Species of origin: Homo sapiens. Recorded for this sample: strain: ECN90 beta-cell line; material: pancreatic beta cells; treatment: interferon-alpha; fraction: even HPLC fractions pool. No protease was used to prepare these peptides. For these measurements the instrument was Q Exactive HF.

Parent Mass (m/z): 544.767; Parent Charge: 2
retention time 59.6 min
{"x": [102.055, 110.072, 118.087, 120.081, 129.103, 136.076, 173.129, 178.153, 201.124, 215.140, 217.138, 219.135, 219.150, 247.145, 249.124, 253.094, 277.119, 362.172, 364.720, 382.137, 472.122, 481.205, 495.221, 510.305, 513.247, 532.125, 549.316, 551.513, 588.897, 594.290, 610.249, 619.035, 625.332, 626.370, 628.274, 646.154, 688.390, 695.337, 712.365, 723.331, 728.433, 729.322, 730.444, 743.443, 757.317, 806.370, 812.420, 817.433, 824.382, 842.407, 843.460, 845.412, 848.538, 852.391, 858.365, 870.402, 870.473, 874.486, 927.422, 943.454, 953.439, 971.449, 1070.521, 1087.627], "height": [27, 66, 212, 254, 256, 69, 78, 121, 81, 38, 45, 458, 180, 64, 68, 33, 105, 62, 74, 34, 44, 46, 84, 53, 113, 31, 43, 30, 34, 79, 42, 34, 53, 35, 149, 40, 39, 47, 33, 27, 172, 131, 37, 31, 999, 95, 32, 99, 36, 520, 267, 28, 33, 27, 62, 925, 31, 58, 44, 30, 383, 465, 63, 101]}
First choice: FEVHDEITV
Confidence: confident, 99%
Other candidates: -
Formula: C49H73N11O17; Monoisotopic mass: 1087.5186 Da; Share of listed intensity explained: 66%; Bonds covered: 6 of 8; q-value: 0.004; Protein match: Structural maintenance of chromosomes protein 2 (SMC2, O95347); Protein positions: 95-103; Neutral mass: 1087.519 Da; Order not fixed by the main ion series: F1-E2, V3-H4
Fragment annotation: imm(E) at 102.055 | imm(H) at 110.072 | y1 at 118.087 | imm(F) at 120.081 | y2-18 at 201.124 | internal IT at 215.140 | y2 at 219.135 | a2 at 249.124 | internal HD at 253.094 | b2 at 277.119 | internal HDE at 382.137 | internal EVHD at 481.205 | internal HDEI at 495.221 | b4 at 513.247 | b5 at 628.274 | y6-18 at 695.337 | a6 at 729.322 | b6 at 757.317 | y7 at 812.420 | a7 at 842.407 | b7-18 at 852.391 | b7 at 870.402 | a8 at 943.454 | b8-18 at 953.439 | b8 at 971.449